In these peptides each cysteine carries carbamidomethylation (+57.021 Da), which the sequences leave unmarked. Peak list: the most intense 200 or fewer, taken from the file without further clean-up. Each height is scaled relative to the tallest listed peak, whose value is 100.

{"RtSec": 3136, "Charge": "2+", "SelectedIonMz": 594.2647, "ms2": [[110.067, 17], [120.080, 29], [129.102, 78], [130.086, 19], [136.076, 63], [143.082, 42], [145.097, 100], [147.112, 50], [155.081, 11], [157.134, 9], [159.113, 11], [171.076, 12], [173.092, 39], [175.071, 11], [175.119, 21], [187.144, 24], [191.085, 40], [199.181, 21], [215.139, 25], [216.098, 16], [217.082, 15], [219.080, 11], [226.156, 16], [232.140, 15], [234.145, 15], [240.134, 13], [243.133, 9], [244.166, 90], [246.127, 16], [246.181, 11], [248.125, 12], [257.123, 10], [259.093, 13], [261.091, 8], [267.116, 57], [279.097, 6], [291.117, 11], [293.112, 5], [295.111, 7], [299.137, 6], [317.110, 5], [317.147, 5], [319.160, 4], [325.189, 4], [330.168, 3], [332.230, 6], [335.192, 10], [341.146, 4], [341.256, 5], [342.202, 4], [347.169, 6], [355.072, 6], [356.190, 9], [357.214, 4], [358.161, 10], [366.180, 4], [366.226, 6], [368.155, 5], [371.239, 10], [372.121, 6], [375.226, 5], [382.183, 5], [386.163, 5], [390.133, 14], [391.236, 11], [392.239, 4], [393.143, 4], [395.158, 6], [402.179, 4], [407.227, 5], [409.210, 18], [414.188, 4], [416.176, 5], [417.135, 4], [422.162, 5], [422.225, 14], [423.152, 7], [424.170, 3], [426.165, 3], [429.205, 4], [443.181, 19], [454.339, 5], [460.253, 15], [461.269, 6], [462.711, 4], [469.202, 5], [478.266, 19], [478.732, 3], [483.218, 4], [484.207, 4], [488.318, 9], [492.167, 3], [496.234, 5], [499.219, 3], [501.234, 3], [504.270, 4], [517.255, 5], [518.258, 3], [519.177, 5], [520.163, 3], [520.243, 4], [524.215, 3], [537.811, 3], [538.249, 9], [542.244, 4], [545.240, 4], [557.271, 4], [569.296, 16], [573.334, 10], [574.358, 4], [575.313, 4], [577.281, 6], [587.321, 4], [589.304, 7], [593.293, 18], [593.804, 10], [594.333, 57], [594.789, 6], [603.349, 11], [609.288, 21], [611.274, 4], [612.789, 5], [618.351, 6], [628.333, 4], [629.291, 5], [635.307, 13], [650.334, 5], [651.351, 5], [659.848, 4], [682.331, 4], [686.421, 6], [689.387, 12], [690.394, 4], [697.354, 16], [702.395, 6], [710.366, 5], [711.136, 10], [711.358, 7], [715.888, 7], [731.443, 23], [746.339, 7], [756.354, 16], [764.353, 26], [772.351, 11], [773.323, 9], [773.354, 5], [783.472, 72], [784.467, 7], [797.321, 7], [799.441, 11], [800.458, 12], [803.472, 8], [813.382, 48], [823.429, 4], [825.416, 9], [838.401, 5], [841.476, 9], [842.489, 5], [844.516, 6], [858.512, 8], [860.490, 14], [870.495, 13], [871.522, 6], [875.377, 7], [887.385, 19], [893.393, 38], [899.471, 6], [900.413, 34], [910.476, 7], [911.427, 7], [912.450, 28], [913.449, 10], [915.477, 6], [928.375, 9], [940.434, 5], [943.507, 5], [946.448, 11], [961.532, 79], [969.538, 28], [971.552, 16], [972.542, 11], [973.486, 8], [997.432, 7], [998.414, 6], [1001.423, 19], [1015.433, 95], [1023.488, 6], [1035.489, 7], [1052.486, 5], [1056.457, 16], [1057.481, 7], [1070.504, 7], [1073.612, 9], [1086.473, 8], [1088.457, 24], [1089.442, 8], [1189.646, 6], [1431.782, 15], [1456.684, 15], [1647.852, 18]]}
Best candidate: VSNDYAEFDK [highly likely, 90%]
Mods: none
Chemical formula: C52H74N12O20
Error: +0.5 ppm
Bonds covered: 8 of 9
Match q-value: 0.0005
Order not shown by the fragments: F8-D9
Ion assignments: 147.112 = y1 | 409.210 = y3 | 538.249 = y4 | 609.288 = y5 | 772.351 = y6 | 887.385 = y7 | 1001.423 = y8 | 1088.457 = y9 | 416.176 = b4 | 129.102 = y1-H2O | 130.086 = y1-NH3 | 520.243 = y4-H2O | 159.113 = a2 | 120.080 = F immonium | 136.076 = Y immonium | 773.354 = y6 iso1

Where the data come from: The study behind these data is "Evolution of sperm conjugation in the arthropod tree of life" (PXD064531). Sample conditions: organism: Cuerna striata; material: spermatostyles (pooled from several males); extract: SDS-PAGE gel slice, in-gel tryptic digest; fraction: gel slice 2. Proteins were digested with trypsin. Run on Orbitrap Fusion Lumos.